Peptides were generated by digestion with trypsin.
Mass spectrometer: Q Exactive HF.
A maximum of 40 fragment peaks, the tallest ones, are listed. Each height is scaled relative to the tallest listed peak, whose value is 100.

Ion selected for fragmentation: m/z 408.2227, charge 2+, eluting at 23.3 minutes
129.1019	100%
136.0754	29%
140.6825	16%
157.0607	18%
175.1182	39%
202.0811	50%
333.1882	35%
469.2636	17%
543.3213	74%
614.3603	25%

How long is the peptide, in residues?
Peptide length = 8 residues.

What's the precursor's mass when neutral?
Neutral mass: 814.431 Da; formula: (m/z − 1.00728) × 2.

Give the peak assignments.
175.12 [y1 +R] | 333.19 [y3 +GT] | 543.32 [y5 +PI] | 614.36 [y6 +A] | 202.08 [b2 +SN]

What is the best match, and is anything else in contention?
SNAPIGTR
Match confidence: secure

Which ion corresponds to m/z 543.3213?
m/z: 543.3213 | Ion: y5 | Description: the last 5 residues (PIGTR), charge 1+